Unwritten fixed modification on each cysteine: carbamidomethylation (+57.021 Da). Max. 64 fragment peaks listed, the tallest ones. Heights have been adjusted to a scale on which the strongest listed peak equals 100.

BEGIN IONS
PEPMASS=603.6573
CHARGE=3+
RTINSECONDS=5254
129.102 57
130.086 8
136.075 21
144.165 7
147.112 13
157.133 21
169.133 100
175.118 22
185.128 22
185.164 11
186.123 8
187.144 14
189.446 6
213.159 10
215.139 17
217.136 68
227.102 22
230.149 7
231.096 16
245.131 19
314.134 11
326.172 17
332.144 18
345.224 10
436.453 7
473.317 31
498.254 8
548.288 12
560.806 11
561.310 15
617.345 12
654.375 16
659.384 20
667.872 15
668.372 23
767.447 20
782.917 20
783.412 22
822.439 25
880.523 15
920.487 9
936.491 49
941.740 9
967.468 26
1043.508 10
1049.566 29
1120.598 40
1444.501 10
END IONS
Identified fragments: imm. Y (136.08), int(LA-CO) (157.13), y1 (175.12), int(LA) (185.13), int(KG) (186.12), int(TL-CO) (187.14), int(TL) (215.14), a2 (217.14), int(TE) (231.10), b2 (245.13), int(TET-H2O) (314.13), int(TET) (332.14), y3 (345.22), y4 (473.32), y10 2+ (560.81), y10 2+ 13C (561.31), y11 2+ (617.35), y6 (659.38), y12 2+ (667.87), y12 2+ 13C (668.37), y14 2+ (782.92), y14 2+ 13C (783.41), y7 (822.44), y8 (936.49), y9 (1049.57), y10 (1120.60)
What it could be:
* LMTETLALNYADKGIR [very strong, 99%]
Elemental formula: C79H133N21O25S
Calculated monoisotopic mass: 1807.9502 Da
Error: -0.1 ppm
Share of listed intensity explained: 59%
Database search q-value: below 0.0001
Protein: Dehydrogenase (BATR1942_20045, A0ABN3ZFS9)
Precursor neutral mass: 1807.950 Da
Residues the ladder does not order: L1-M2, T3-E4, A11-D12, G14-I15

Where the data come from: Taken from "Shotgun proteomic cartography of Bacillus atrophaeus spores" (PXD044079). Material from Bacillus atrophaeus ATCC 9372 was analysed. The sample: strain: ATCC 9372; material: spores; extract: SDS-PAGE single band, trypsin digest. Proteins were cut into peptides with trypsin. Instrument for these spectra: Q Exactive HF.